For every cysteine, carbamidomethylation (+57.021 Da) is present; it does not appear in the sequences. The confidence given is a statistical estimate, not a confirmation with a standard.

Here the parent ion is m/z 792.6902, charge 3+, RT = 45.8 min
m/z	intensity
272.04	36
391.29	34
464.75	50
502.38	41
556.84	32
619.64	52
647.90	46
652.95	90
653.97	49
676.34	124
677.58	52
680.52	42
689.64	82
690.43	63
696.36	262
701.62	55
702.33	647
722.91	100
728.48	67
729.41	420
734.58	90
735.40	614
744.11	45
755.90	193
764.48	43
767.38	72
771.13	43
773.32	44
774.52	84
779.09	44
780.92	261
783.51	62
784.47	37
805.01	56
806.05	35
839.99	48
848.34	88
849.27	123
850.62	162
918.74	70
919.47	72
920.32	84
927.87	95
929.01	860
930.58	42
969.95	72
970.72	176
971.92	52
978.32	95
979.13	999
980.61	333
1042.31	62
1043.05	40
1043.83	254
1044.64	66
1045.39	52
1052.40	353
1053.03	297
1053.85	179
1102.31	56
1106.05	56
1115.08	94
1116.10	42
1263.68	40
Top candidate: GDVFTCSVMHEALHN[+0.9840]HYTQK selected as M+1
Conf.: high, 85%
Modified residues: deamidation on N15
Chemical formula: C102H151N29O33S2
Backbone bonds with an ion: 9 of 19
Precursor neutral mass: 2375.049 Da (M+1 peak)
Residues whose order the peaks leave open: G1-D2, T5-S7, V8-M9, H10-E11, A12-L13, H14-N15, H16-Q19
Fragment ions: {"y16(2+)": 979.13, "y17(3+)": 702.33, "y18(3+)": 735.40, "y17(2+)": 1052.40, "b15(2+)": 850.62, "y5": 676.34, "b19(2+)": 1115.08, "y16(3+)": 652.95, "b8-H2O or y14(2+)": 848.34, "y11(2+)": 689.64, "b7": 767.38, "y13(2+)": 805.01, "y7(2+)": 464.75, "b11": 1263.68, "b3": 272.04, "y9(2+)": 556.84}

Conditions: In terms of species, the sample is from Mus musculus. Recorded for this sample: material: brain cortex; time: embryonic day 18. Protein cleavage by trypsin. The measurements used Orbitrap Exploris 480 as the mass spectrometer and CID for fragmentation. Expect fragment mass errors of up to 0.5 m/z.